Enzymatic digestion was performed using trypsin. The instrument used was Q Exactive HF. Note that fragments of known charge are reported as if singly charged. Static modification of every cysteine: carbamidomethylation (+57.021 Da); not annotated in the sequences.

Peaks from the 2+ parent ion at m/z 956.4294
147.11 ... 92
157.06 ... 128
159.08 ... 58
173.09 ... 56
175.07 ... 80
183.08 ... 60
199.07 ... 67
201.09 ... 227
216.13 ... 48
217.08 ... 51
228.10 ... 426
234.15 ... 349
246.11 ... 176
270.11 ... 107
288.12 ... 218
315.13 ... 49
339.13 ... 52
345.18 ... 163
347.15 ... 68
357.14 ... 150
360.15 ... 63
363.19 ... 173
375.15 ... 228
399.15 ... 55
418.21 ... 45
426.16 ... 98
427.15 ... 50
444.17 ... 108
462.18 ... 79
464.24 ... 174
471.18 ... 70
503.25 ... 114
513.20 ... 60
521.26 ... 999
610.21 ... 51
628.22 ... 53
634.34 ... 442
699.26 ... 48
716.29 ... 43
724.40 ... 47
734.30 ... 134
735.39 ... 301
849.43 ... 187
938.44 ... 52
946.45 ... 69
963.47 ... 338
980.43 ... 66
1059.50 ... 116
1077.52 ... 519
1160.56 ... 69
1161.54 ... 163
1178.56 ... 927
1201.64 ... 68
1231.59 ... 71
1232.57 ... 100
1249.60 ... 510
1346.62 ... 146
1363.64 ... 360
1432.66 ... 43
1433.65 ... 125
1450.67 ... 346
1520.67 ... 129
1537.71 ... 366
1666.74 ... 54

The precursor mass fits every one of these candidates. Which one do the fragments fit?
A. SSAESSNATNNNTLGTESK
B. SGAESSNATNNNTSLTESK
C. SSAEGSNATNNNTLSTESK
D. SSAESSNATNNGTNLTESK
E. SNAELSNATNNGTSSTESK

SSAESSNATNNNTLGTESK, listed as A. Matched ions (b and y): 21 for A, 4 for B, 9 for C, 18 for D and 4 for E.

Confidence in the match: secure, 99%
Peak identities: 521.26 (y5), 1178.56 (y11), 1077.52 (y10), 1249.60 (y12), 634.34 (y6), 228.10 (b3-H2O), 1537.71 (y15), 1363.64 (y13), 234.15 (y2), 1450.67 (y14), 963.47 (y9), 735.39 (y7), 375.15 (b4), 201.09 (AE internal), 288.12 (SAE internal), 849.43 (y8), 246.11 (b3), 464.24 (y4), 363.19 (y3), 345.18 (y3-H2O), 1161.54 (y11-NH3), 357.14 (b4-H2O), 1346.62 (y13-NH3), 734.30 (b8), 1520.67 (y15-NH3), 157.06 (b2-H2O), 1433.65 (y14-NH3), 503.25 (y5-H2O), 444.17 (b5-H2O), 270.11 (SAE-H2O internal), 1232.57 (y12-NH3), 147.11 (y1), 175.07 (b2), 462.18 (b5), 1231.59 (y12-H2O), 1160.56 (y11-H2O), 946.45 (y9-NH3), 347.15 (a4), 199.07 (ES-H2O internal), 360.15 (SSNA internal), 183.08 (AE-H2O internal), 159.08 (SA internal), 173.09 (AT internal), 1666.74 (y16), 217.08 (ES internal), 216.13 (y2-H2O), 1432.66 (y14-H2O)